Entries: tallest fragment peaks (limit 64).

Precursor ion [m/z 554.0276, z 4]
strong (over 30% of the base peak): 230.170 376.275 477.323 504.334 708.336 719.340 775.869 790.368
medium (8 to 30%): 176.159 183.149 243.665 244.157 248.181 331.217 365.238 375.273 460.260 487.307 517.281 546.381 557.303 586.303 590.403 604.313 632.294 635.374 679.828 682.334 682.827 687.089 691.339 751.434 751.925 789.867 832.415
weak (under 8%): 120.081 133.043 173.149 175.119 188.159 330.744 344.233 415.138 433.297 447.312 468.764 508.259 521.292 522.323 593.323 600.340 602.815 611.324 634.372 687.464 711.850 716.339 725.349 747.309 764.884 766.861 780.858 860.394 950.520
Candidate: (tmt)-TEGSDLC(cam)DRVSEMQK(tmt)
Confidence in the match: firm
Elemental formula: C84[13C]8H155N23[15N]2O33S2; Bond coverage: 12 of 14; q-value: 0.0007; Protein: Dolichyl-diphosphooligosaccharide--protein glycosyltransferase subunit 1 (RPN1, P04843); Position in protein: 539-553; Organism: Homo sapiens; Measured neutral mass: 2212.081 Da; Residues whose order the peaks leave open: D8-R9, V10-S11
Assignments: 133.043 (Imm-C(cam)) | 230.170 (intact tag) | 244.157 (y2-NH3++) | 331.217 (b1) | 376.275 (y1) | 460.260 (b2) | 487.307 (y2-NH3) | 504.334 (y2) | 517.281 (b3) | 586.303 (b4-H2O) | 602.815 (y8-NH3++) | 604.313 (b4) | 611.324 (y8++) | 632.294 (b9++) | 635.374 (y3) | 682.334 (y9-H2O++) | 682.827 (y9-NH3++) | 691.339 (y9++) | 716.339 (b11-H2O++) | 719.340 (b5) | 725.349 (b11++) | 780.858 (b12-H2O++) | 789.867 (b12++) | 790.368 (b12++ M+1) | 950.520 (y6)

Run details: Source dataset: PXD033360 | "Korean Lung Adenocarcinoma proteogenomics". Organism(s): Homo sapiens. Experimental condition: material: lung tissue; clinical group: never-smoker lung adenocarcinoma without EGFR or ALK alteration; extract: tryptic peptides, high-pH reversed-phase fraction, global proteome; fraction: 22. The proteins underwent trypsin digestion. MS2 spectra: HCD, acquired on Q Exactive.